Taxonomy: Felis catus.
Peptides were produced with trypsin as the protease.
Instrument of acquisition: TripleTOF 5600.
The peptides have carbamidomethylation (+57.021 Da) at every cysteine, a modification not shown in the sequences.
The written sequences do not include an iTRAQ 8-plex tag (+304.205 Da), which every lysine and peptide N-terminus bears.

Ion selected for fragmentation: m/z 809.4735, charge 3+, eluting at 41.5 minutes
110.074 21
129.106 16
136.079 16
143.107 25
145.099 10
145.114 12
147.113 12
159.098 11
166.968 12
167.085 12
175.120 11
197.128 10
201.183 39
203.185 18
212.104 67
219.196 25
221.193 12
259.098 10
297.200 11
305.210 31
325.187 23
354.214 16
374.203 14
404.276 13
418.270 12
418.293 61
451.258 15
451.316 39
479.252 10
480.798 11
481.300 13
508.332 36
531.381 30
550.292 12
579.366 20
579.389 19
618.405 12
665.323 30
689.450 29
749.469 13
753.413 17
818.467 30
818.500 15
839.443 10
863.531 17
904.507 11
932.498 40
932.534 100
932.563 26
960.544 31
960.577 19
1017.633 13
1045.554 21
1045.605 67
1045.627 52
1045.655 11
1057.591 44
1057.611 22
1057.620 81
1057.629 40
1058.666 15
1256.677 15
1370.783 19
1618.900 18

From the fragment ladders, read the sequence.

Since the precursor at m/z 809.4735 has charge 3+, its neutral mass is 2425.399 Da.

Reading from the C-terminal end, the y series starts at water plus a proton (19.018):
y1 451.316: +432.298 = K(+304.21)
y2 508.332: +57.016 = G
y3 579.366: +71.034 = A
y5 749.469: +170.103 = possibly A + V, or G + L/I (order not shown)
y? 863.531: +114.062 = maybe N, or G + G
y? 960.577: +97.046 = P
y? 1057.629: +97.052 = P
From the last y ion up to MH+: 1368.78 = a gap that this step does not resolve

b series, read from the N-terminus, starting from a proton (1.007):
b1 418.293: +417.286 = L/I with the terminal +304.21
b2 531.381: +113.088 = L/I
b3 618.405: +87.024 = S
b4 689.450: +71.045 = A
b5 818.500: +129.050 = E
b6 932.534: +114.034 = N
b7 1045.627: +113.093 = L/I

b 1045.627 plus y 1057.629 differs from the neutral mass plus two protons by 324.16 = a gap that this step does not resolve

From these steps alone: LLSAENL[324.16 Da]PP[114.062 Da][170.103 Da]AGK. L stands for leucine or isoleucine, which have the same mass.

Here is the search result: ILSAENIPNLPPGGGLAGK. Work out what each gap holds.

324.16: PNL, 324.180 by calculation
114.062: GG, 114.043 by calculation
170.103: GL, 170.106 by calculation
Peptide mass: 2425.415 Da (calculated).

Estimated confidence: confident, 99%
Explained peaks: 451.32 = y1, 508.33 = y2, 579.37 = y3, 749.47 = y5, 863.53 = y7, 960.58 = y8, 480.80 = y8^2+, 1057.63 = y9, 418.29 = b1, 531.38 = b2, 618.41 = b3, 689.45 = b4, 818.50 = b5, 932.53 = b6, 1045.63 = b7, 212.10 = PGG internal, 325.19 = NIP internal, 305.21 = cleaved tag, 481.30 = y8^2+ isotope